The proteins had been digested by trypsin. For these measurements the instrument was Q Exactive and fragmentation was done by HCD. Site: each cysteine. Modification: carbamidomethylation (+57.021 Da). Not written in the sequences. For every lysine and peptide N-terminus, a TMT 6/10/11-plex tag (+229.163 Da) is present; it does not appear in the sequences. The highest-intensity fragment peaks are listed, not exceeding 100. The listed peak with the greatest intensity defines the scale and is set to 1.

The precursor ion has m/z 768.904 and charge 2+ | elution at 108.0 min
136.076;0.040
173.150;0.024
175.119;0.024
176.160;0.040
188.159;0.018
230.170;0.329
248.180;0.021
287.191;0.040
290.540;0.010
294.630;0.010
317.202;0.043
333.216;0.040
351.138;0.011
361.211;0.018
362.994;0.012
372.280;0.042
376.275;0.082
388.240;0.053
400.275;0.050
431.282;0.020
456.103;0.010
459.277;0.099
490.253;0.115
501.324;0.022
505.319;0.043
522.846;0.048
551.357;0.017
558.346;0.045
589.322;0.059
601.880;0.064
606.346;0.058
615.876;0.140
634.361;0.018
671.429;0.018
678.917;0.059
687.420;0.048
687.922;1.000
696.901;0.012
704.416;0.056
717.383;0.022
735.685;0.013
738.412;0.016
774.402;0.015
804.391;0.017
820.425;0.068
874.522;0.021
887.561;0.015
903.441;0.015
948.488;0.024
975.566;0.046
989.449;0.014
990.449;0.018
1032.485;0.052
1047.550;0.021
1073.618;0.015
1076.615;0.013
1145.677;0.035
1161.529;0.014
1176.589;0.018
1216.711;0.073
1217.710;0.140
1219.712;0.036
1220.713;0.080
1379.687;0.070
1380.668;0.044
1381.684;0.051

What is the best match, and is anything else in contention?
MEVQGEEEK 99%

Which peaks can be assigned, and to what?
{"376.275": "y1+", "505.319": "y2+", "634.361": "y3+", "820.425": "y5+", "948.488": "y6+", "1047.550": "y7+", "1176.589": "y8+", "361.211": "b1+", "490.253": "b2+", "589.322": "b3+", "717.383": "b4+", "774.402": "b5+", "903.441": "b6+", "1032.485": "b7+", "1161.529": "b8+", "333.216": "a1+", "230.170": "intact tag"}

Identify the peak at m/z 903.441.
m/z 903.441 is due to b6+, that is, the first 6 residues (MEVQGE), charge 1+.

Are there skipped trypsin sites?
None present.

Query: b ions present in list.
b1, b2, b3, b4, b5, b6, b7 and b8.